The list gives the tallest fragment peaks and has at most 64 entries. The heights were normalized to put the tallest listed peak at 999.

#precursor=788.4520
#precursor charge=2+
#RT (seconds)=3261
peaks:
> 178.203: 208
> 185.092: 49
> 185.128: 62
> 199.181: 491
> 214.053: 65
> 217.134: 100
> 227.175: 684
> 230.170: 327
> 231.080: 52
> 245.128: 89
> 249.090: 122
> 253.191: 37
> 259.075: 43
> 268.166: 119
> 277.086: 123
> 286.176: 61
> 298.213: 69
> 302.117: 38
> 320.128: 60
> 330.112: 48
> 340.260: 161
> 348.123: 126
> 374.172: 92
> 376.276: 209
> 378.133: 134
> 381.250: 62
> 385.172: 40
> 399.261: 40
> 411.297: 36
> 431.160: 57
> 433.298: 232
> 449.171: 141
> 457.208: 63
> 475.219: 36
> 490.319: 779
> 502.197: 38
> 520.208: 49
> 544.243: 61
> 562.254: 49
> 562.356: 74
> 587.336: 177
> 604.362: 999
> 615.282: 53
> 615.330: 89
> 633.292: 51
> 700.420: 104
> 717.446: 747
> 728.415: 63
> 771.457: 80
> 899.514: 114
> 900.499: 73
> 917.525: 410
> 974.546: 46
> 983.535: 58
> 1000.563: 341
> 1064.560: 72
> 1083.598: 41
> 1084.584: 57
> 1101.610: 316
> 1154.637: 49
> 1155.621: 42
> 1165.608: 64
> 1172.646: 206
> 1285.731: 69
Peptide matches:
  LLLATM[+15.9949]EALNGGK[+229.1629] - high
Mods: oxidation on M6 and a TMT 6/10/11-plex tag on K13 | Chemical formula: C66[13C]4H123N16[15N]O21S | Matched intensity: 82% | Backbone bonds with an ion: 10 of 12 | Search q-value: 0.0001 | Taxon: Mus musculus | Observed mass: 1574.889 Da
Annotation: 185.13 [int. LA] | 199.18 [a2] | 227.18 [b2] | 230.17 [tag ion] | 231.08 [int. TM[+15.9949]-18] | 249.09 [int. TM[+15.9949]] | 259.08 [int. M[+15.9949]E-18] | 268.17 [int. LAT-18] | 277.09 [int. M[+15.9949]E] | 286.18 [int. LAT] | 298.21 [int. LLA] | 302.12 [int. ATM[+15.9949]-18] | 320.13 [int. ATM[+15.9949]] | 330.11 [int. M[+15.9949]EA-18] | 340.26 [b3] | 348.12 [int. M[+15.9949]EA] | 376.28 [y1] | 378.13 [int. TM[+15.9949]E] | 399.26 [int. LLAT] | 411.30 [b4] | 433.30 [y2] | 449.17 [int. ATM[+15.9949]E] | 490.32 [y3] | 587.34 [y4-17] | 604.36 [y4] | 700.42 [y5-17] | 717.45 [y5] | 771.46 [y6-17] | 899.51 [y7-18] | 900.50 [y7-17] | 917.53 [y7] | 1000.56 [y8-64] | 1064.56 [y8] | 1101.61 [y9-64] | 1165.61 [y9] | 1172.65 [y10-64] | 1285.73 [y11-64]

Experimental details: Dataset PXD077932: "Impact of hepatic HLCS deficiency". The sample is from Mus musculus. Conditions of this sample: run type: fraction series; material: liver; genotype: Hlcs floxed; time: 24 h fasted; tmt mix: eGFP-injected control and iCre-injected Hlcs liver knockout; fraction: 5. Cleavage enzyme: trypsin. Peptides were fragmented with HCD and the spectra were recorded on Orbitrap Fusion Lumos.